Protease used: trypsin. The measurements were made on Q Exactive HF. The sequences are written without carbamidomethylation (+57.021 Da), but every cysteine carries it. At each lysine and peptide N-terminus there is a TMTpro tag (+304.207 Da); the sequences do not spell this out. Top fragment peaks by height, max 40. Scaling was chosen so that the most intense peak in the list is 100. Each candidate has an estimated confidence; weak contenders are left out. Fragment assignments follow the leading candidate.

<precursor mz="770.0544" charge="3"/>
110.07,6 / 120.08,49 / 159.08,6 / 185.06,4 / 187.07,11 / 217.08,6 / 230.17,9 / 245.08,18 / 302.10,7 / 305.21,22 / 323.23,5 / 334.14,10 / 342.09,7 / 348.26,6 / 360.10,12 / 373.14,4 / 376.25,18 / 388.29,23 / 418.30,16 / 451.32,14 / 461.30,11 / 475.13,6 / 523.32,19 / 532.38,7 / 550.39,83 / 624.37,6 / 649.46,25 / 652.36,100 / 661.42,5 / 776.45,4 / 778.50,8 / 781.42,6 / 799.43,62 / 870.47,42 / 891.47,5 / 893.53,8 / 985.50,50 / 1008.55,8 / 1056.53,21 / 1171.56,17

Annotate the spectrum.
immonium F = 120.08 | internal AD-CO = 159.08 | internal AD = 187.07 | internal DE-CO = 217.08 | internal DE = 245.08 | internal DAD = 302.10 | whole tag = 305.21 | internal FAD = 334.14 | internal DED-H2O = 342.09 | a1 = 348.26 | internal DED = 360.10 | internal ADAD = 373.14 | b1 = 376.25 | internal DEDD = 475.13 | b2 = 523.32 | y2-H2O = 532.38 | y2 = 550.39 | a3 = 624.37 | y3 = 649.46 | b3 = 652.36 | internal EVK = 661.42 | internal DEVK = 776.45 | y4 = 778.50 | b4-H2O = 781.42 | b4 = 799.43 | b5 = 870.47 | y5 = 893.53 | b6 = 985.50 | y6 = 1008.55 | b7 = 1056.53 | b8 = 1171.56

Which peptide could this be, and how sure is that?
AFEFADADEDDEVKV, probability 0.99

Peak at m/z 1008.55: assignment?
m/z 1008.55 is assigned as y6, that is, the last 6 residues (DDEVKV), charge 1+.

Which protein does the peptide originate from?
Cdc42 effector protein 1 (Cdc42ep1, A1A5P0), residues 374 to 388.